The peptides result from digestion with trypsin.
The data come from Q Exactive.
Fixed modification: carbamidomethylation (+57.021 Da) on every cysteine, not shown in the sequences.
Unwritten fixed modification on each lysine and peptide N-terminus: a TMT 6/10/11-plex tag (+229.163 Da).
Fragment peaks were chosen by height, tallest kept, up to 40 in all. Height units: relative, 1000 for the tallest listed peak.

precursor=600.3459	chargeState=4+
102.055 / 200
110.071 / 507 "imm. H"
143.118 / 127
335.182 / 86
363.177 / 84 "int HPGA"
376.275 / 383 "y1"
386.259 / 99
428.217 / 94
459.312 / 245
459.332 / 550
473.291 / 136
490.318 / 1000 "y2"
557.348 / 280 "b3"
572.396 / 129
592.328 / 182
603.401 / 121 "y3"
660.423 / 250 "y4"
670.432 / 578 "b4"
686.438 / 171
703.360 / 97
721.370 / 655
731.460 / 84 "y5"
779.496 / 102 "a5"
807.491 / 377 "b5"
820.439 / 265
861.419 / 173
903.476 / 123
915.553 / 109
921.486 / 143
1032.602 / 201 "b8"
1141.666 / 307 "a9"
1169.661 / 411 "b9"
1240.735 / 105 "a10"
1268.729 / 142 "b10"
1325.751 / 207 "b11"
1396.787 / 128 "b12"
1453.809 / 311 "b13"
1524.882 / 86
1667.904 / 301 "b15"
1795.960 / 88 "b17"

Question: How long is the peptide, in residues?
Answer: 20 residues long.

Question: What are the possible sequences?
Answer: DIVLHPGAHVGAGVDAGINK
Match confidence: 0.99

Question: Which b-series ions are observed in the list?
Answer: b3, b4, b5, b8, b9, b10, b11, b12, b13, b15 and b17.

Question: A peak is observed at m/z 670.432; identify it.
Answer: Peak m/z 670.432 -> b4: the first 4 residues (DIVL), charge 1+.

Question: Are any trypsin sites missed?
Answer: No site was missed.

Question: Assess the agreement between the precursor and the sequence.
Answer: Calculated m/z: 600.3456; error: +0.4 ppm.